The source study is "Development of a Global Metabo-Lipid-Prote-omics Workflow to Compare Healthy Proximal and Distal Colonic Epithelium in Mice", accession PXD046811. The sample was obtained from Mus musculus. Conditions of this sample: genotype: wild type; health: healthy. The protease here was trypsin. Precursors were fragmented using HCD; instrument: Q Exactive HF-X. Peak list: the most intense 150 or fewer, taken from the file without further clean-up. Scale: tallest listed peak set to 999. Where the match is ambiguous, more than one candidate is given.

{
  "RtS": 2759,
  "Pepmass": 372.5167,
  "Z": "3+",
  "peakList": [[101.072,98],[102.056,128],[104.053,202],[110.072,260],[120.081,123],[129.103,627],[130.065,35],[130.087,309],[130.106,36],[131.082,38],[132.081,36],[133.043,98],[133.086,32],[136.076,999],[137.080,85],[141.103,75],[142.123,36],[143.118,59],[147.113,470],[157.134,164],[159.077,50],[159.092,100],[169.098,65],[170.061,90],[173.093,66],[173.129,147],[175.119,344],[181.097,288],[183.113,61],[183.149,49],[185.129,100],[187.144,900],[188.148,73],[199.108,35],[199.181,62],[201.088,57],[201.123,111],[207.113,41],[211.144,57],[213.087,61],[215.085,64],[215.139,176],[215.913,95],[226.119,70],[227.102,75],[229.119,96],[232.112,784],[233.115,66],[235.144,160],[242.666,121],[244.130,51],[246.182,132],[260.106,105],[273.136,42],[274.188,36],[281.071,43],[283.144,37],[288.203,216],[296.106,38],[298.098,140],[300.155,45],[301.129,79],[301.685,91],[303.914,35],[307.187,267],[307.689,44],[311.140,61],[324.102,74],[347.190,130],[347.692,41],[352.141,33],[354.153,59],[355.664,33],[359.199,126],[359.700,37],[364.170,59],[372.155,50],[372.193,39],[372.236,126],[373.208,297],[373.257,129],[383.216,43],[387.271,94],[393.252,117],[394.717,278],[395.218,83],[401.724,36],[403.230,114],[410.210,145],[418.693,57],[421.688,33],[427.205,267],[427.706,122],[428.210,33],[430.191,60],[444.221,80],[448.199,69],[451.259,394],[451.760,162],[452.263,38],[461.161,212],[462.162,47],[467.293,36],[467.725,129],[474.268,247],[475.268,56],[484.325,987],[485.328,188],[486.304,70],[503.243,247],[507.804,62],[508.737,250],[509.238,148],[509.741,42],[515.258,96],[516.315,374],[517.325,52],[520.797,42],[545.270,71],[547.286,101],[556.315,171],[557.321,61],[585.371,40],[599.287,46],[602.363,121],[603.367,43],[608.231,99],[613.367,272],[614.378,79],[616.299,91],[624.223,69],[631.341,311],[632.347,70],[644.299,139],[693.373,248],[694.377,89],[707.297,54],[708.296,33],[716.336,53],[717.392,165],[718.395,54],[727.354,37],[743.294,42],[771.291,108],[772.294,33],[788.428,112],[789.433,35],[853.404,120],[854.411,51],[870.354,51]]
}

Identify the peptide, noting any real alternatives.
1. VYC(+57.02)HYFVK - 99%

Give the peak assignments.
{"110.072": "immonium H", "120.081": "immonium F", "129.103": "y1-H2O", "130.087": "y1-NH3", "130.106": "y1-H2O M+1", "133.043": "immonium C(cam)", "136.076": "immonium Y", "137.080": "immonium Y M+1", "147.113": "y1", "235.144": "a2", "246.182": "y2", "347.190": "y5^2", "347.692": "y5^2 M+1", "393.252": "y3", "410.210": "int(YFV)", "418.693": "y6-NH3^2", "427.205": "y6^2", "427.706": "y6^2 M+1", "428.210": "y6^2 M+2", "448.199": "int(HYF)", "461.161": "int(YC(+57.02)H)", "462.162": "int(YC(+57.02)H) M+1", "508.737": "y7^2", "509.238": "y7^2 M+1", "509.741": "y7^2 M+2", "556.315": "y4", "557.321": "y4 M+1", "608.231": "int(C(+57.02)HYF)", "624.223": "int(YC(+57.02)HY)", "693.373": "y5", "694.377": "y5 M+1", "853.404": "y6", "854.411": "y6 M+1", "870.354": "b6"}